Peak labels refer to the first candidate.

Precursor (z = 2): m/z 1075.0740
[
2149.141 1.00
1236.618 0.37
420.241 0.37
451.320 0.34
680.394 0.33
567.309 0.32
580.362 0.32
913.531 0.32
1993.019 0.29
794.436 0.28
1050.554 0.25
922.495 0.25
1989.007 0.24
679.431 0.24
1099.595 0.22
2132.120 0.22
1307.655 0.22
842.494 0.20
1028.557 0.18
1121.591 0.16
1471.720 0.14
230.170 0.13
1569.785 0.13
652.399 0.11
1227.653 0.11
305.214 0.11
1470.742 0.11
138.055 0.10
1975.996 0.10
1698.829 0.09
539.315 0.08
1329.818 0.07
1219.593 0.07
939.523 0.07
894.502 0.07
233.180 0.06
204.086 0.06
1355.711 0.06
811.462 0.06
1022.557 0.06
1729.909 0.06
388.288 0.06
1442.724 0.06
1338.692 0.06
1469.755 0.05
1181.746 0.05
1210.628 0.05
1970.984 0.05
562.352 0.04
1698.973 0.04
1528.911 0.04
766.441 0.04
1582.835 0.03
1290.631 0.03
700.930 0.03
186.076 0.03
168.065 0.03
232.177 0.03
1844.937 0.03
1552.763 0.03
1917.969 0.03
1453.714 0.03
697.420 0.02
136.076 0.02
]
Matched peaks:
2149.141 parent
1236.618 b8
420.241 b1
451.320 y1
680.394 b3
567.309 b2
580.362 y2
913.531 y5
794.436 b4
1050.554 b6
922.495 b5
679.431 y3
1099.595 y7
1307.655 b9
842.494 y4
1028.557 y6
1121.591 b7
1569.785 b11
652.399 a3
1227.653 y8
305.214 tag ion
1698.829 b12
539.315 a2
1219.593 b8-NH3
894.502 a5
1355.711 y9
1022.557 a6
1729.909 y12
1338.692 y9-NH3
1469.755 y10
1210.628 y8-NH3
562.352 y2-H2O
766.441 a4
1582.835 y11
1290.631 b9-NH3
1552.763 b11-NH3
136.076 imm(Y)
Best match: (+304.21)-DFINQQADAYVEK(+304.21) - 99%
Modifications: a TMTpro tag on the N-terminus and a TMTpro tag on K13
Precursor error: -0.6 ppm
Matched intensity: 75%
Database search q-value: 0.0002
Protein match: Secretogranin-3 (Scg3, P47868)
Location: 441-453
Observed mass: 2148.133 Da

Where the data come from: Source organism: Rattus norvegicus. Sample conditions: material: hippocampus; time: young adult (8 weeks old at start); tmt mix: ethanol gavage and water gavage rats; fraction: 21. Digestion enzyme: trypsin. The instrument was Q Exactive HF.